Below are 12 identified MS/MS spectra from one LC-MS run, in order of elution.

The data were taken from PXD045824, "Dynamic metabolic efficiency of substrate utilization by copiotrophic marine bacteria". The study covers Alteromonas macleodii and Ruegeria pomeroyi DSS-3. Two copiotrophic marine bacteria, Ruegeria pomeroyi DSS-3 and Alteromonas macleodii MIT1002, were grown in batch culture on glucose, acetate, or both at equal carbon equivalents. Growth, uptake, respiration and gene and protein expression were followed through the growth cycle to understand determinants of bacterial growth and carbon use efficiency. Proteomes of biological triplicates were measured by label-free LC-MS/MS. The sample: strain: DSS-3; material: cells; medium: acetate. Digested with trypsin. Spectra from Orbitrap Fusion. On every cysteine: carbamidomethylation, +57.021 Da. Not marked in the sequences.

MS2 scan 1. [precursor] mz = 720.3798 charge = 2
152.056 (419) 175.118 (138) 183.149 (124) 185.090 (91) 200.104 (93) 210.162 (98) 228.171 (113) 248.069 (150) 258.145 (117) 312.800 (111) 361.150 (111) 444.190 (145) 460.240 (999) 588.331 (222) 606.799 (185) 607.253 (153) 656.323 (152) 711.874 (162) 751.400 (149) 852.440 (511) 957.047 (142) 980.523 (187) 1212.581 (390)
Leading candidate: KVSCLTYKPSEK
ID confidence: 90%
Other candidates: -
Chemical formula: C63H106N16O20S
Monoisotopic mass: 1438.7490 Da
Precursor error: -2.7 ppm
Intensity explained: 71%
Bond coverage: 5 of 11
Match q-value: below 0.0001
Species: Ruegeria pomeroyi
Explained peaks:
ion	m/z
int PS	185.090
b2-H2O	210.162
b2	228.171
int SC	248.069
y2-H2O	258.145
y4	460.240
y5	588.331
y10++	606.799
y11++	656.323
parent-NH3++	711.874
y6	751.400
b7	852.440
b8	980.523
y10	1212.581

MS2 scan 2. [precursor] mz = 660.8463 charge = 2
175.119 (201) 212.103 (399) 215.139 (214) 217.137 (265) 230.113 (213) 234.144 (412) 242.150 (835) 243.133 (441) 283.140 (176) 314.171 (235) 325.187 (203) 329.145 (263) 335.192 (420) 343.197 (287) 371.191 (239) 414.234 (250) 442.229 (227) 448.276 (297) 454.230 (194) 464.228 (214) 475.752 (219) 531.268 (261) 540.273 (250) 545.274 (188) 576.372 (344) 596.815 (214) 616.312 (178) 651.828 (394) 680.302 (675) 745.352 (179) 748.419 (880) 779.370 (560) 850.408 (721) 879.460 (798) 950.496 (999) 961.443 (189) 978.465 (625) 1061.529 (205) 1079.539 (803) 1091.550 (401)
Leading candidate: GAIEAMGDKITSK
ID confidence: 99%
Other candidates: -
Chemical formula: C55H97N15O20S
Monoisotopic mass: 1319.6755 Da
Precursor error: +1.9 ppm
Intensity explained: 57%
Bond coverage: 9 of 12
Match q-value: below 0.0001
Species: Ruegeria pomeroyi
Explained peaks:
ion	m/z
int IT	215.139
y2	234.144
b3	242.150
int IE	243.133
int AIE	314.171
y3	335.192
b4	371.191
a5	414.234
b5	442.229
y4	448.276
y9++	475.752
y10-H2O++	531.268
y10++	540.273
y5	576.372
y11++	596.815
y7	748.419
y8	879.460
y9	950.496
y10-H2O	1061.529
y10	1079.539
Probably mixed in: QTIQAVSESAMR (2+), giving y1 175.119, b2 230.113, b3 343.197, y4 464.228, y6 680.302, y7 779.370, y8 850.408, y9 978.465, y10 1091.550

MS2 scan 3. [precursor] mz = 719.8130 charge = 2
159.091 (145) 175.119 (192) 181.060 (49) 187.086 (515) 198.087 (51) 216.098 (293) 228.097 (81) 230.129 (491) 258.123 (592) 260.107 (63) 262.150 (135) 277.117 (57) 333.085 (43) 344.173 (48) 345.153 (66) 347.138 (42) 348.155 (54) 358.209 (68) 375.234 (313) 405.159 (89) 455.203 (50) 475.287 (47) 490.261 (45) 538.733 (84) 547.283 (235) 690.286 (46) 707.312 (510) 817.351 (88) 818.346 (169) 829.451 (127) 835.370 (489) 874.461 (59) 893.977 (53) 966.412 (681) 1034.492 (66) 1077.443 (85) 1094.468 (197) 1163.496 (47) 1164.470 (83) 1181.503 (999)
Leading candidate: AWSQMQCGDLSR
ID confidence: 99%
Other candidates: -
Chemical formula: C58H91N19O20S2
Monoisotopic mass: 1437.6129 Da
Precursor error: -1.0 ppm
Intensity explained: 82%
Bond coverage: 10 of 11
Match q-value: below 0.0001
Species: Ruegeria pomeroyi
Explained peaks:
ion	m/z
immonium W	159.091
y1	175.119
int SQ-H2O	198.087
int SQ	216.098
a2	230.129
b2	258.123
int QM	260.107
y2	262.150
int CGD	333.085
b3	345.153
int SQM	347.138
y3-NH3	358.209
y3	375.234
b4-H2O	455.203
y4	490.261
y9-H2O++	538.733
y5	547.283
y6-NH3	690.286
y6	707.312
y7-NH3	818.346
y7	835.370
y8	966.412
y9-NH3	1077.443
y9	1094.468
y10-H2O	1163.496
y10-NH3	1164.470
y10	1181.503
Probably mixed in: CPFCGNIDTQVK (2+), giving b3 405.159, y4 475.287, y8 874.461, y9 1034.492

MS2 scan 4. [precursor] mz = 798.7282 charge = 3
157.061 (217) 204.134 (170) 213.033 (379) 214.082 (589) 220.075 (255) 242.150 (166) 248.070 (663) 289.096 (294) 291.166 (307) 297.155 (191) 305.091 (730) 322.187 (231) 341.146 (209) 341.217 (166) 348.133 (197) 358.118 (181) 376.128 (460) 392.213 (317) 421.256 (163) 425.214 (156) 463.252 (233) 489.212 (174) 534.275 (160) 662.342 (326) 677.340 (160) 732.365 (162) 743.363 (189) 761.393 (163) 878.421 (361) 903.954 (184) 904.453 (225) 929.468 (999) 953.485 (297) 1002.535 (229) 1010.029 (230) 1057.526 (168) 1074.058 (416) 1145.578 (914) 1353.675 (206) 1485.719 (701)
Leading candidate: SCGALVIAHPQDPGLSEGAAATSGK
ID confidence: 99%
Other candidates: -
Chemical formula: C100H164N30O36S
Monoisotopic mass: 2393.1645 Da
Precursor error: -0.7 ppm
Intensity explained: 70%
Bond coverage: 13 of 24
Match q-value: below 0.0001
Species: Ruegeria pomeroyi
Explained peaks:
ion	m/z
y2	204.134
a2	220.075
int GAL	242.150
b2	248.070
int CGA	289.096
y3	291.166
b3	305.091
int IAH	322.187
int PQD	341.146
int GALV	341.217
a4	348.133
b4-H2O	358.118
b4	376.128
y4	392.213
int VIAH	421.256
y5	463.252
b5	489.212
y8	662.342
y16++	743.363
y10	878.421
y19++	903.954
y19++ 13C	904.453
y20++	953.485
y21++	1010.029
y23++	1074.058
y13	1145.578
y16	1485.719

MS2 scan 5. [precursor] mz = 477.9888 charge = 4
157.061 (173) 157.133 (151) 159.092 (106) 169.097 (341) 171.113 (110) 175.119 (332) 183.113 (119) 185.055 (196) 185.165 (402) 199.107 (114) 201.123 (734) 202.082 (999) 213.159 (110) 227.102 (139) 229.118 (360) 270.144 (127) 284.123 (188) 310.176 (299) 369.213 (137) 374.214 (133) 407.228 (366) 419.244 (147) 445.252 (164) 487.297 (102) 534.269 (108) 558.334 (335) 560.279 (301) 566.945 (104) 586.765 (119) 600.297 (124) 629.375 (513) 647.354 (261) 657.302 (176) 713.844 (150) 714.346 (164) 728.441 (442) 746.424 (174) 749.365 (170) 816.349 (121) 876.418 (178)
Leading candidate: SNIPALGGWHSHNDLYK
ID confidence: 90%
Other candidates: -
Chemical formula: C86H125N25O25
Monoisotopic mass: 1907.9278 Da
Precursor error: -0.9 ppm
Intensity explained: 26%
Bond coverage: 6 of 16
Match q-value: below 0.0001
Species: Ruegeria pomeroyi
Explained peaks:
ion	m/z
immonium W	159.092
b2-NH3	185.055
b2	202.082
y2	310.176
y11++	657.302
y12++	713.844
y12++ 13C	714.346
y13++	749.365
y7	876.418
Probably mixed in: LVERDTAEGGHVLDLMR (4+), giving y1 175.119, b2 213.159, y3 419.244, y4 534.269, y5 647.354, y6 746.424

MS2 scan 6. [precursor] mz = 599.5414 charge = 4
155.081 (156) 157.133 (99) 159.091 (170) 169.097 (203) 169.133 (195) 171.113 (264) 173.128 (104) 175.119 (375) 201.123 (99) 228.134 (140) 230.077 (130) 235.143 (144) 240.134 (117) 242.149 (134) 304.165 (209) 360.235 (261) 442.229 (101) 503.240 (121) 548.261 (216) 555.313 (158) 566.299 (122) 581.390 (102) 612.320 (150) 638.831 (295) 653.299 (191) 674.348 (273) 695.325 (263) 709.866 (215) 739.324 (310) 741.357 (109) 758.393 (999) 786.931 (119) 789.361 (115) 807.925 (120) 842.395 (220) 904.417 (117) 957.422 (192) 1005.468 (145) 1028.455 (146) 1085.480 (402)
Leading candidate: VGFVYVGPVGDGGWTYEHDKGR
ID confidence: 99%
Other candidates: -
Chemical formula: C110H155N29O32
Monoisotopic mass: 2394.1393 Da
Precursor error: -1.2 ppm
Intensity explained: 30%
Bond coverage: 11 of 21
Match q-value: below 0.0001
Species: Ruegeria pomeroyi
Explained peaks:
ion	m/z
y4+++	159.091
y1	175.119
int GDG	230.077
b3	304.165
y3	360.235
y8++	503.240
b5	566.299
y5	612.320
y11++	653.299
y13++	739.324
y6	741.357
y7	904.417
y8	1005.468
Probably mixed in: IGADFFNCVR (2+), giving b2 171.113, b3 242.149, y4 548.261, y5 695.325, y6 842.395, y7 957.422, y8 1028.455, y9 1085.480

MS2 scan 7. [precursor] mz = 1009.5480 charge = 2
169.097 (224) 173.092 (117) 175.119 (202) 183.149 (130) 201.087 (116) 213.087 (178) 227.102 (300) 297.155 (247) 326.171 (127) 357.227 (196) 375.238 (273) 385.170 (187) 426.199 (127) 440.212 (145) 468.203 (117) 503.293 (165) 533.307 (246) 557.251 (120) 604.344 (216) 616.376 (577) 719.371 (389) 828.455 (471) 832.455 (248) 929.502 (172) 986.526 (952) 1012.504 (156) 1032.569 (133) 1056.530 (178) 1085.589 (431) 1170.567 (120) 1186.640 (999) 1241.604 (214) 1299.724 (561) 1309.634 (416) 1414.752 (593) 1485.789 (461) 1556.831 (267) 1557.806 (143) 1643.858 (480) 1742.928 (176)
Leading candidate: KFVSAADITVGTPDISLAGR
ID confidence: 99%
Other candidates: -
Chemical formula: C89H148N24O29
Monoisotopic mass: 2017.0844 Da
Precursor error: -1.5 ppm
Intensity explained: 74%
Bond coverage: 14 of 19
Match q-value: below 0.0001
Species: Ruegeria pomeroyi
Explained peaks:
ion	m/z
y1	175.119
int PD	213.087
int PDI	326.171
b3-H2O	357.227
b3	375.238
y5	503.293
b5	533.307
b6	604.344
y6	616.376
b7	719.371
y8	828.455
b8	832.455
y9	929.502
y10	986.526
b10	1032.569
y11	1085.589
y12	1186.640
y13	1299.724
y14	1414.752
y15	1485.789
y16	1556.831
y17	1643.858
y18	1742.928

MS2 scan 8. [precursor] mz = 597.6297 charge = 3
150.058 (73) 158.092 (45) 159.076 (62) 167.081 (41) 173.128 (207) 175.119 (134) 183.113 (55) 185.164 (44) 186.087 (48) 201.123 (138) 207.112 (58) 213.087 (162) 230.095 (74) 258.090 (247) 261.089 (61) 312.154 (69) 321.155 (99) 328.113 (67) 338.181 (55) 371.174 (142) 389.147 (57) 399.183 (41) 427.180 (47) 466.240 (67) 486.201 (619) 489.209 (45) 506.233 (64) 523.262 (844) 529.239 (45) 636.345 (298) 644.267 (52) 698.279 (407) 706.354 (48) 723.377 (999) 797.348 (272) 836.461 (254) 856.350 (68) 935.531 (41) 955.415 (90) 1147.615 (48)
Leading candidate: SAPCIDPDVISLGQYR
ID confidence: 99%
Other candidates: -
Chemical formula: C77H123N21O26S
Monoisotopic mass: 1789.8669 Da
Precursor error: +0.2 ppm
Intensity explained: 90%
Bond coverage: 11 of 15
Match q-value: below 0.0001
Species: Ruegeria pomeroyi
Explained peaks:
ion	m/z
y1-NH3	158.092
b2	159.076
int IS-CO	173.128
y1	175.119
int IS-H2O	183.113
int GQ	186.087
int IS	201.123
int DP	213.087
int PC-CO	230.095
int PC	258.090
int PDV	312.154
y2-NH3	321.155
int DPD	328.113
y2	338.181
int PCI	371.174
int CID	389.147
int DPDV	427.180
y3	466.240
int PCID	486.201
y4-NH3	506.233
y4	523.262
b5	529.239
y5	636.345
b6	644.267
int PCIDPD	698.279
y6-NH3	706.354
y6	723.377
y7	836.461
b8	856.350
y8	935.531
b9	955.415
y10	1147.615

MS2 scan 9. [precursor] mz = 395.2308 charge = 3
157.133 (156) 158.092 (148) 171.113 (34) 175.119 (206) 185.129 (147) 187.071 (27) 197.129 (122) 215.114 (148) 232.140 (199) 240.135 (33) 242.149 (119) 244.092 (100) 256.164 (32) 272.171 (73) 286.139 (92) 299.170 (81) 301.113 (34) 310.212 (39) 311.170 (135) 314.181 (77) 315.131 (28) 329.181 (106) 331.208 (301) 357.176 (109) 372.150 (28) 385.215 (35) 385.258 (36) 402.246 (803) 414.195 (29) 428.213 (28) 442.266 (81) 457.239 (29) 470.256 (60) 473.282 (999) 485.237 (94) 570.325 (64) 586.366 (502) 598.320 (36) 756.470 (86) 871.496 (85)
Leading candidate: GAIADGILAAVGR
ID confidence: 99%
Other candidates: -
Chemical formula: C51H90N16O16
Monoisotopic mass: 1182.6721 Da
Precursor error: -1.3 ppm
Intensity explained: 85%
Bond coverage: 10 of 12
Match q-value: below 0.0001
Species: Ruegeria pomeroyi
Explained peaks:
ion	m/z
int AI-CO	157.133
y1-NH3	158.092
int GI	171.113
y1	175.119
int AI	185.129
int AD	187.071
y2-NH3	215.114
y2	232.140
b3	242.149
int ADG	244.092
int AIA	256.164
int DGI	286.139
int AAVG	299.170
y3-NH3	314.181
y3	331.208
int IADG	357.176
y4-NH3	385.215
y4	402.246
b5	428.213
a6	457.239
y5	473.282
b6	485.237
a7	570.325
y6	586.366
b7	598.320
y8	756.470
y9	871.496

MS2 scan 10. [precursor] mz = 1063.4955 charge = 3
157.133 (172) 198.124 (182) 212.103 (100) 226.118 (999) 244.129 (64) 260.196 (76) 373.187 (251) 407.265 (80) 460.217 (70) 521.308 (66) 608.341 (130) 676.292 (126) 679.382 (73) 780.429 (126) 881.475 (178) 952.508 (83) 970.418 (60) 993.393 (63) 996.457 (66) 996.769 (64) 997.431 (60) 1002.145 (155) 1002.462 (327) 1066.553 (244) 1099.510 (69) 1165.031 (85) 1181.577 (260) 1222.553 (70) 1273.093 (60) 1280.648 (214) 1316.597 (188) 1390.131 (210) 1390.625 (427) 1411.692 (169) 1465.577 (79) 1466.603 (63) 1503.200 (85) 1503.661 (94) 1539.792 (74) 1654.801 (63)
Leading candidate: ALPQFSTDMADDELDKMVDNATTASNFLK
ID confidence: 99%
Other candidates: -
Chemical formula: C136H214N34O50S2
Monoisotopic mass: 3187.4689 Da
Precursor error: -1.3 ppm
Intensity explained: 80%
Bond coverage: 20 of 28
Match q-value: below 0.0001
Species: Ruegeria pomeroyi
Explained peaks:
ion	m/z
a2	157.133
int PQ-CO	198.124
int PQ	226.118
int DK	244.129
y2	260.196
int PQF	373.187
y3	407.265
int PQFS	460.217
y4	521.308
y5	608.341
int PQFSTD	676.292
y6	679.382
y7	780.429
y8	881.475
y9	952.508
y10	1066.553
y20++	1099.510
y21++	1165.031
y11	1181.577
y22++	1222.553
y23++	1273.093
y12	1280.648
y24++	1316.597
y25++	1390.131
y25++ 13C	1390.625
y13	1411.692
y14	1539.792
y15	1654.801

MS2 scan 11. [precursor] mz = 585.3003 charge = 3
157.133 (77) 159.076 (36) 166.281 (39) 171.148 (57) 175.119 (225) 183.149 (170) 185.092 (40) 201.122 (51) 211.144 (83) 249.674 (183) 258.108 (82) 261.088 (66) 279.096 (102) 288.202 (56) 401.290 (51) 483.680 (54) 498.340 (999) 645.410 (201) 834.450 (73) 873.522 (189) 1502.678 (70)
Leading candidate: ETMEQVYDLFPILR
ID confidence: 90%
Other candidates: -
Chemical formula: C80H124N18O24S
Monoisotopic mass: 1752.8757 Da
Precursor error: +1.9 ppm
Intensity explained: 83%
Bond coverage: 6 of 13
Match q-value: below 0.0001
Species: Ruegeria pomeroyi
Explained peaks:
ion	m/z
y1	175.119
int PI-CO	183.149
int PI	211.144
y4++	249.674
int EQ	258.108
int ME	261.088
int YD	279.096
y2	288.202
y3	401.290
y4	498.340
y5	645.410
y7	873.522

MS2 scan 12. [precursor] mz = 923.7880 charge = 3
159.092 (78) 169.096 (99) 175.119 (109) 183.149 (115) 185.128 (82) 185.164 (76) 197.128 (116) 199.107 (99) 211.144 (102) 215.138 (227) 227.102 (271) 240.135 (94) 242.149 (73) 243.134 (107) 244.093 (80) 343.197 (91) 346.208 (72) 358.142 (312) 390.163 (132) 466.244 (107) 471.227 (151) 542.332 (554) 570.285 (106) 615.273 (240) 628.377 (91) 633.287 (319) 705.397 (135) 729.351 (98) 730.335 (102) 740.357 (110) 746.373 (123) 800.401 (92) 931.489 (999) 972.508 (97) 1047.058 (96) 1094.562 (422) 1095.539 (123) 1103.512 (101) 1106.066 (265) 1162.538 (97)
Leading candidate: EIENFLPMEIVCSLYPEYPVAQK
ID confidence: 90%
Other candidates: -
Chemical formula: C127H193N27O38S2
Monoisotopic mass: 2768.3441 Da
Precursor error: -0.7 ppm
Intensity explained: 70%
Bond coverage: 9 of 22
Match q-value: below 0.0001
Species: Ruegeria pomeroyi
Explained peaks:
ion	m/z
int LP-CO	183.149
int PV	197.128
int PE-CO	199.107
int LP	211.144
a2	215.138
int PE	227.102
b2	243.134
int EN	244.093
y3	346.208
int PME	358.142
y8++	466.244
int LPME	471.227
y5	542.332
b5-H2O	615.273
b5	633.287
y6	705.397
b6-NH3	729.351
b6	746.373
y8	931.489
y9	1094.562
b9	1103.512